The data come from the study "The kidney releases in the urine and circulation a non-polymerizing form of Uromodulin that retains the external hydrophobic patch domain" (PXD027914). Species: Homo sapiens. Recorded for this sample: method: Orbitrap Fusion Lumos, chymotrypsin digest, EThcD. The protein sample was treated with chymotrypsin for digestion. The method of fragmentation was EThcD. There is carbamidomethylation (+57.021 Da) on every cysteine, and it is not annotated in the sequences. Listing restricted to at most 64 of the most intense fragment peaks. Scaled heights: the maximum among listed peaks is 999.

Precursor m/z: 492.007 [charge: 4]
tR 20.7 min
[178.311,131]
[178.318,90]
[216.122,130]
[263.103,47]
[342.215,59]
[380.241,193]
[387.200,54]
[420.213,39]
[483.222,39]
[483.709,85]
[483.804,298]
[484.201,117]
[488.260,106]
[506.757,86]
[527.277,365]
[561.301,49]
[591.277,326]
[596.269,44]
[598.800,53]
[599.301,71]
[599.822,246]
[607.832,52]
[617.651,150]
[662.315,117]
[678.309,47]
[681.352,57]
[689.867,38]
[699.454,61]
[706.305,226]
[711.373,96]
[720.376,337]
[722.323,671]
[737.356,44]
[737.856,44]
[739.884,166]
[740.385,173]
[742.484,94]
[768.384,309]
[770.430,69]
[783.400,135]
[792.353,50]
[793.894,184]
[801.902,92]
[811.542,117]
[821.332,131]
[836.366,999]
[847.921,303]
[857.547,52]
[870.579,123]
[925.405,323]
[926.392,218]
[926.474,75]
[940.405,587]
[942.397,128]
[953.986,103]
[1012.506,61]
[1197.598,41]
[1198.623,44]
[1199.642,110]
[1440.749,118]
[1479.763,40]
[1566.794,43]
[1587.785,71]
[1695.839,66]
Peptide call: HPKM[+15.9949]GPSFPSPKPGSERL
ID confidence: 0.99
Monoisotopic mass: 1963.9938 Da; Intensity explained: 38%; From protein: Nectin-2 (NECTIN2, Q92692); Protein's organism: Homo sapiens; Precursor neutral mass: 1963.999 Da; Stretches of unproven order: H1-K3, G5-P6, F8-P9, S10-P11, K12-P13
Ions assigned: 380.24: c3+, 488.26: z4+, 506.76: c9++, 527.28: c4+, 561.30: y5+, 598.80: c11++, 599.30: c11++ isotope, 599.82: z11++, 607.83: y11++, 617.65: c17+++, 681.35: c6+, 711.37: c13++, 720.38: z14++, 739.88: c14++, 740.39: c14++ isotope, 768.38: c7+, 770.43: z7+, 783.40: c15++, 793.89: z15++, 801.90: y15++, 847.92: c16++, 1012.51: c9+, 1199.64: z11+H+, 1440.75: z14+H+, 1587.79: z15+H+